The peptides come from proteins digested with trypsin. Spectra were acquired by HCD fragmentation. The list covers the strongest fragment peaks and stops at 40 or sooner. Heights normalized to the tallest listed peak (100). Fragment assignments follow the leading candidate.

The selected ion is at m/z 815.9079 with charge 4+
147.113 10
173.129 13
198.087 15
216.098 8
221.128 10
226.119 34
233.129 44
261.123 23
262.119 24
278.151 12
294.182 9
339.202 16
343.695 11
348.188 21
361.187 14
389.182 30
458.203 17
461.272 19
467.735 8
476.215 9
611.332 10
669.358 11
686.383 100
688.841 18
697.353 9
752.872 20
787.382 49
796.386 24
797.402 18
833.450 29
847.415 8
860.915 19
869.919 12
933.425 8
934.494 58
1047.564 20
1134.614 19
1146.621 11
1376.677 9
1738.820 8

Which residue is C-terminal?
K, lysine.

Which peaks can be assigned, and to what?
  147.113 y1
  198.087 internal QS-H2O
  216.098 internal QS
  226.119 internal PQ
  233.129 internal PY-CO
  261.123 internal PY
  262.119 b2
  339.202 internal PQL
  343.695 y6 2+
  348.188 y3
  361.187 b3
  389.182 internal PYQ
  461.272 y4
  467.735 b7 2+
  476.215 internal PYQS
  611.332 b5
  669.358 y6-NH3
  686.383 y6
  688.841 b11 2+
  752.872 b12 2+
  787.382 b13-H2O 2+
  796.386 b13 2+
  833.450 y7
  860.915 b14-H2O 2+
  869.919 b14 2+
  934.494 y8
  1134.614 y10
  1146.621 b9
  1376.677 b11
  1738.820 b14

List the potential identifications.
FNVLHWHIVDDQSFPYQSITFPQLSNK, probability 99%

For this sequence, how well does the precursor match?
Calc. m/z 815.9095, error -2.0 ppm.

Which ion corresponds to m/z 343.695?
At m/z 343.695 the ion is y6 2+, which denotes the last 6 residues (PQLSNK), charge 2+.